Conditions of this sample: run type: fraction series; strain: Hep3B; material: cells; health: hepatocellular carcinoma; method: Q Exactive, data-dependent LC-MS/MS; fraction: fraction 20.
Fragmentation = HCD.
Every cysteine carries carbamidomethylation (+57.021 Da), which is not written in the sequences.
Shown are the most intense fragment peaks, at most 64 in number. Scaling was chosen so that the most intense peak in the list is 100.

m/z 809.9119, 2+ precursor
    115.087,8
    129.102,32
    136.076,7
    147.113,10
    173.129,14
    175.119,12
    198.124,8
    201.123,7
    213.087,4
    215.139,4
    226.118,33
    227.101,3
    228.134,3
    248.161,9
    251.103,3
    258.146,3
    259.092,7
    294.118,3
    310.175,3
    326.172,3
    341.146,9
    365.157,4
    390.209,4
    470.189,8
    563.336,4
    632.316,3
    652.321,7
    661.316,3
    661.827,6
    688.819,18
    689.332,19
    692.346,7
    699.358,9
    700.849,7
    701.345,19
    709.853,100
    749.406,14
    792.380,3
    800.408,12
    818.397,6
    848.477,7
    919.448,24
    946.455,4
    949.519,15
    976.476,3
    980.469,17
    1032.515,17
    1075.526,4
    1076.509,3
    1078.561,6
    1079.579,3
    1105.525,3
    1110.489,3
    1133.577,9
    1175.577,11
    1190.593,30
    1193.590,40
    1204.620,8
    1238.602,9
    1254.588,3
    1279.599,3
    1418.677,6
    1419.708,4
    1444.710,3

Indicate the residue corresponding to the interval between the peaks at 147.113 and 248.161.
The gap comes to 101.048. The residue that fits is threonine (T), residue mass 101.048.

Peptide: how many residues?
Length: 15 residues.

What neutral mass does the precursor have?
1617.809 Da. Working: subtract the proton mass 1.00728 from the m/z, then multiply by 2.

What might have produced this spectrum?
SLPQN(deam)ETVADTTLTK (confidence 0.98)

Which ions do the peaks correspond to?
y1 at 147.113 | y2 at 248.161 | y5 at 563.336 | y7 at 749.406 | y8 at 848.477 | y9 at 949.519 | y10 at 1078.561 | y11 at 1193.590 | y13^2+ at 709.853 | b2 at 201.123 | y1-H2O at 129.102 | y11-H2O at 1175.577 | y12-H2O^2+ at 652.321 | y13-H2O^2+ at 700.849 | y13-NH3^2+ at 701.345 | a2 at 173.129 | PQ-CO internal at 198.124 | TL internal at 215.139 | PQ internal at 226.118 | PQN(deam) internal at 341.146 | PQN(deam)E internal at 470.189

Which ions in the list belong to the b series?
b2.

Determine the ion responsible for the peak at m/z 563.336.
m/z 563.336 represents y5, namely the last 5 residues (TTLTK), charge 1+.